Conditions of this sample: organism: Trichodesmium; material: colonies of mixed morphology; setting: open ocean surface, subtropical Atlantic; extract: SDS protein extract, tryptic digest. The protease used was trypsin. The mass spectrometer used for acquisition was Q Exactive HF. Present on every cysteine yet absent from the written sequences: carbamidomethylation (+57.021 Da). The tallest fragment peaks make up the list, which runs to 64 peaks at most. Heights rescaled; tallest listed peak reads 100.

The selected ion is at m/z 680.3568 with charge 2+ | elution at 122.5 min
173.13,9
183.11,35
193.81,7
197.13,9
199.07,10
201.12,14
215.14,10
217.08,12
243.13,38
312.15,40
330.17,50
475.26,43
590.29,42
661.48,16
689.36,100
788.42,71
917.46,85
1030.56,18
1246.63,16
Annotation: 689.36 (y7) | 917.46 (y9) | 788.42 (y8) | 330.17 (b3) | 475.26 (y5) | 590.29 (y6) | 312.15 (b3-H2O) | 243.13 (int(EL)) | 183.11 (b2-H2O) | 1030.56 (y10) | 1246.63 (y12) | 201.12 (b2) | 217.08 (int(SE)) | 199.07 (int(SE-H2O)) | 215.14 (int(EL-CO)) | 173.13 (a2)
Best hit: LSELEVVDATAGR, probability 99%
Modified residues: none; Elemental formula: C57H98N16O22; Theoretical neutral mass: 1358.7042 Da; Precursor error: -3.8 ppm; Intensity explained: 95%; Measured neutral mass: 1358.699 Da; Order not shown by the fragments: A9-R13